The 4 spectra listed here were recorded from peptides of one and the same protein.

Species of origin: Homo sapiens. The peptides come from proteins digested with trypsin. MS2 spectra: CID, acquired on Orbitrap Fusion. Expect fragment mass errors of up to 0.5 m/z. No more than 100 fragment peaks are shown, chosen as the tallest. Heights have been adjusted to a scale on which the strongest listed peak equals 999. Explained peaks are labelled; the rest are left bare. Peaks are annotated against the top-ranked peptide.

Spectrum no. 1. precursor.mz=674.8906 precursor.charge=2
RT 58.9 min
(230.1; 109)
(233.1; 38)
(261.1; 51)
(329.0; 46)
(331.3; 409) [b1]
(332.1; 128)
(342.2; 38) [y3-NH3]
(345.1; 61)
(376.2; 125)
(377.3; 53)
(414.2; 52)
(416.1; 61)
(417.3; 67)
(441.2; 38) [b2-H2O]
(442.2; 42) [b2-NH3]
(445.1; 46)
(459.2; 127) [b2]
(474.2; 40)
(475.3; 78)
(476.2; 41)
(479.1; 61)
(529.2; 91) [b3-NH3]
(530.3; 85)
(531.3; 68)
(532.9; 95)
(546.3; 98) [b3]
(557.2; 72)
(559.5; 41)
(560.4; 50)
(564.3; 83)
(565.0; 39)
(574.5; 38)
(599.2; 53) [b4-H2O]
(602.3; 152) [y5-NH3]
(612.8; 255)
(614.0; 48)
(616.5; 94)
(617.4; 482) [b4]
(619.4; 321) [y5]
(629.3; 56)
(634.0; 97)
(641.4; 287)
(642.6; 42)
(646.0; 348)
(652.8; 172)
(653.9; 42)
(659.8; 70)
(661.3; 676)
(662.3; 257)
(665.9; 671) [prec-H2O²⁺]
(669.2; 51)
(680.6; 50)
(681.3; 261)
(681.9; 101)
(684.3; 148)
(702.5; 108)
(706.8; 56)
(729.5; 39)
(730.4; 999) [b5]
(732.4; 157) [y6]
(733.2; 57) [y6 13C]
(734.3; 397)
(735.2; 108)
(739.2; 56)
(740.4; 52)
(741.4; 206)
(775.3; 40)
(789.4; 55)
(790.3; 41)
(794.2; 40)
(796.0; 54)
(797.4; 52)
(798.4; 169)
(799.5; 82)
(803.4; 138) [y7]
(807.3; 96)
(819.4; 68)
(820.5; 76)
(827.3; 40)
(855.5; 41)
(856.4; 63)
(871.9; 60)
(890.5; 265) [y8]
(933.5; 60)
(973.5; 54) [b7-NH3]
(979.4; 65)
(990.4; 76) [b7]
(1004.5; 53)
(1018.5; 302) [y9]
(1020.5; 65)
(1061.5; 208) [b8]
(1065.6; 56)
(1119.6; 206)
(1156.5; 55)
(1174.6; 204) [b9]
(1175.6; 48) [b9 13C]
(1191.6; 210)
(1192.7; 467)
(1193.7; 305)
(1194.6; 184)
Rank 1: [+229.1629]-TQSAIPYALR
Conf.: very high, 99%
Not ruled out: nothing close

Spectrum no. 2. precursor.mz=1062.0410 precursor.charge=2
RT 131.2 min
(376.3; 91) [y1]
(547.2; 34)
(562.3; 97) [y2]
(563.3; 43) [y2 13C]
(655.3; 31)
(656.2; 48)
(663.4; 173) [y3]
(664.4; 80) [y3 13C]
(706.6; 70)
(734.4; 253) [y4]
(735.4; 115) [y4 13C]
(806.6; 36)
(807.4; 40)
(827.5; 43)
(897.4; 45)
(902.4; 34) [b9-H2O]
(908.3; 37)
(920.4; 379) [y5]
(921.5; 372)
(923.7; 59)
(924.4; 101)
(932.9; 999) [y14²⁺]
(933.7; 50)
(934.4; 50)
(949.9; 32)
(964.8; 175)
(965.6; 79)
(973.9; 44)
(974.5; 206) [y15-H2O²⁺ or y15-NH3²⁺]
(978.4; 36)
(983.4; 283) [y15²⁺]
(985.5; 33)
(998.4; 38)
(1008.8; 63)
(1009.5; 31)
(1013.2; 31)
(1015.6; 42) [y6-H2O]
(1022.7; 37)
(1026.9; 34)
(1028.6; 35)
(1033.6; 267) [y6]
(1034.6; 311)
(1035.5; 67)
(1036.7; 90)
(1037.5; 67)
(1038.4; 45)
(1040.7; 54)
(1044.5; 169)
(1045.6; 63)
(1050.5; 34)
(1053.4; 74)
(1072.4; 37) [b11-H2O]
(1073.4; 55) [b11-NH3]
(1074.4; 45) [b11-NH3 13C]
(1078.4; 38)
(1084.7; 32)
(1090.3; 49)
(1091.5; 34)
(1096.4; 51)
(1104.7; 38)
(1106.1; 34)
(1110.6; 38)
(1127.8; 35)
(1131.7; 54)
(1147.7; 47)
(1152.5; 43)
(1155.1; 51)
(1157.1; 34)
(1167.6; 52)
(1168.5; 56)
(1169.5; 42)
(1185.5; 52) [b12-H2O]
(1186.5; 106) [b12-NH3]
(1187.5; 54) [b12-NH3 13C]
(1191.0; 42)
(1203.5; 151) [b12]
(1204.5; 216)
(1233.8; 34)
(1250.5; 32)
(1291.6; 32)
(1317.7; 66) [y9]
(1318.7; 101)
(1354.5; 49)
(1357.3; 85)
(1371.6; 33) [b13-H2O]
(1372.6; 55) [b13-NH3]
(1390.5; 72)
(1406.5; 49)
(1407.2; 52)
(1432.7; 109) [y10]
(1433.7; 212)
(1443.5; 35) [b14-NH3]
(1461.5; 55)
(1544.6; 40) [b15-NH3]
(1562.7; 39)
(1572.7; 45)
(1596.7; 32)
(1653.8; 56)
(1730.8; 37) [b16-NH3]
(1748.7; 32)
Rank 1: ASTPNGYDNGIIWATWK[+229.1629]
Conf.: very high, 99%
Not ruled out: nothing close

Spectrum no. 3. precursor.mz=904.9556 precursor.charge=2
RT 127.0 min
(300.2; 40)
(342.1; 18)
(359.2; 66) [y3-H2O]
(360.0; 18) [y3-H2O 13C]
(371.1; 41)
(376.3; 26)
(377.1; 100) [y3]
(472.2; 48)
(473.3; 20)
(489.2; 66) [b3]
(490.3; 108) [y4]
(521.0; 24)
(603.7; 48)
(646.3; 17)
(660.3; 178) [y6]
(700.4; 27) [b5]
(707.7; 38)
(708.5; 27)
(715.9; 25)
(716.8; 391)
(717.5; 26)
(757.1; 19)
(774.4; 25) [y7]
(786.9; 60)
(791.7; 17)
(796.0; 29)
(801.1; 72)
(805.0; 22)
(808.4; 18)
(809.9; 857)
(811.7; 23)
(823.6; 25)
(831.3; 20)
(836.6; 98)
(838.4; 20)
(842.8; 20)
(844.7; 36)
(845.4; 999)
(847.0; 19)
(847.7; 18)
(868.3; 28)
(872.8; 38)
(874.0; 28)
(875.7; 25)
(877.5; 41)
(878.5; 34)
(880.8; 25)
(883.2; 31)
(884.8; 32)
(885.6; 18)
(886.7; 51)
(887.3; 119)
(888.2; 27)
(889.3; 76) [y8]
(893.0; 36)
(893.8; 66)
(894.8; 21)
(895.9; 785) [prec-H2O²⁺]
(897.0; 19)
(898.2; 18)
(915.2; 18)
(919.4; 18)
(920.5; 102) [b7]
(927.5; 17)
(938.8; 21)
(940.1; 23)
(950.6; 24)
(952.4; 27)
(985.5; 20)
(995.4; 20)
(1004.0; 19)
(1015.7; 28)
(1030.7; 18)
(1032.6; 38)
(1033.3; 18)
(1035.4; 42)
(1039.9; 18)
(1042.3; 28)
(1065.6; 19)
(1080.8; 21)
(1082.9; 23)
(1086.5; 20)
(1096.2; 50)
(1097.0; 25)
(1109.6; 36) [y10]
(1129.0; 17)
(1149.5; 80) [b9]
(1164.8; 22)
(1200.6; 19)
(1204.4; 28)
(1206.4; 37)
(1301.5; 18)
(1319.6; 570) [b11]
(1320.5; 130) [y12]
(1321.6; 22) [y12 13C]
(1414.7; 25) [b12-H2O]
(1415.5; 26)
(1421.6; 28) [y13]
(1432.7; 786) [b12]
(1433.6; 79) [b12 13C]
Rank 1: [+229.1629]-ASTPNGYDNGIIWAT
Conf.: very high, 99%
Not ruled out: nothing close

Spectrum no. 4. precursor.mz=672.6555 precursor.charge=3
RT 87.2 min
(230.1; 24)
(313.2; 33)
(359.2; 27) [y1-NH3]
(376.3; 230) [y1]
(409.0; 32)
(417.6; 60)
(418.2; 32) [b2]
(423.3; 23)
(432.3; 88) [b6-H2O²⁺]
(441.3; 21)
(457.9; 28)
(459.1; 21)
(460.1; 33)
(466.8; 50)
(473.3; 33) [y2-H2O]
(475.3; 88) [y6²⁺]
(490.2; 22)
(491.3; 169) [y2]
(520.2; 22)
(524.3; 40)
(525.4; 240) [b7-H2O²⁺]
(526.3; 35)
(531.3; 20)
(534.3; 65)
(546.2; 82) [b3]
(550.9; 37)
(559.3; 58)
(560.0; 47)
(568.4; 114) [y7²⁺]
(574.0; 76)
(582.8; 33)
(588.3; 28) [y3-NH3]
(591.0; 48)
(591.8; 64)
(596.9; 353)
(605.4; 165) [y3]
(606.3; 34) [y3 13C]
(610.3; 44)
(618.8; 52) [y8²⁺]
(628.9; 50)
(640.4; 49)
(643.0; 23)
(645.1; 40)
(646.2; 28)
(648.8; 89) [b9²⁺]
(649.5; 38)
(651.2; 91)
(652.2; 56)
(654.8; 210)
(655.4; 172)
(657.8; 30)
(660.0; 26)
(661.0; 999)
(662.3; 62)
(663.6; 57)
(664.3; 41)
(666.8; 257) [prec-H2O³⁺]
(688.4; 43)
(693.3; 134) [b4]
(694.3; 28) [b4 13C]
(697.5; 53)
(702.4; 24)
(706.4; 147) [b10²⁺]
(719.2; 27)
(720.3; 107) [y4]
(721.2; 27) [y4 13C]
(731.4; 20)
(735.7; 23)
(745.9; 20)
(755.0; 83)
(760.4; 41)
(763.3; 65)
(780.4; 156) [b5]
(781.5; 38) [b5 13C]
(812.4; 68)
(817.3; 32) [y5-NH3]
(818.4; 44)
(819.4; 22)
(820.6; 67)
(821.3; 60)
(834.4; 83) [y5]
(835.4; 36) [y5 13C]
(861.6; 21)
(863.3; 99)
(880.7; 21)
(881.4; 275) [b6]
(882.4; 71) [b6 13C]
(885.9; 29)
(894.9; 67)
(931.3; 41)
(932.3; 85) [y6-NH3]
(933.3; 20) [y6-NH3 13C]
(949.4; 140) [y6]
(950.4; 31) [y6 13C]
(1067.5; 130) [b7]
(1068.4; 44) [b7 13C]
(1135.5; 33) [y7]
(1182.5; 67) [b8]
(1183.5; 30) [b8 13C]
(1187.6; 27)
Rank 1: [+229.1629]-GMQFSTWDNDNDK[+229.1629]
Conf.: very high, 99%
Not ruled out: nothing close

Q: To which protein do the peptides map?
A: Fibrinogen gamma chain (FGG, P02679).

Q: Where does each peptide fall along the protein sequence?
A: TQSAIPYALR (264-273), GMQFSTWDNDNDK (335-347), ASTPNGYDNGIIWAT (383-397), ASTPNGYDNGIIWATWK (383-399).

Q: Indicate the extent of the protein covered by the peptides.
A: The coverage comes to 40 of 453 residues, or 9%.